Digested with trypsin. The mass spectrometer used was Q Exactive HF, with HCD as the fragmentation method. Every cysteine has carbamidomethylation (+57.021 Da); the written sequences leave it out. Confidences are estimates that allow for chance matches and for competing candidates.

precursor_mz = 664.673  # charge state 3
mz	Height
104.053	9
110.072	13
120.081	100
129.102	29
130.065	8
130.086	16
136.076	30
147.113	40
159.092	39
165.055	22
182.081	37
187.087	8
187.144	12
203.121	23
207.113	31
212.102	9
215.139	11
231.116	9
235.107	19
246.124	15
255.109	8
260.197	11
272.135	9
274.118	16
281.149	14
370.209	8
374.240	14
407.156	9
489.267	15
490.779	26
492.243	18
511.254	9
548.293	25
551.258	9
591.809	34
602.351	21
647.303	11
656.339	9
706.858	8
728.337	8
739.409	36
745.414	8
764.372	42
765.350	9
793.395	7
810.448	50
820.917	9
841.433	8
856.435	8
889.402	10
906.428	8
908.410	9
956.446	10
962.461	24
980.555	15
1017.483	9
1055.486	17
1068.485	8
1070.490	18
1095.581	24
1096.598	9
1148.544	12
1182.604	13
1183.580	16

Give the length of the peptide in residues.
A total of 18 residues.

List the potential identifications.
DRPFMGGQKPNLADLAVY
ID confidence: very high

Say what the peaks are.
104.053 → immonium M
120.081 → immonium F
136.076 → immonium Y
182.081 → y1
255.109 → b2-NH3
272.135 → b2
281.149 → y2
511.254 → int(PNLAD)
647.303 → b5
706.858 → b13^2
764.372 → b14^2
820.917 → b15^2
856.435 → b16^2
889.402 → b8
1017.483 → b9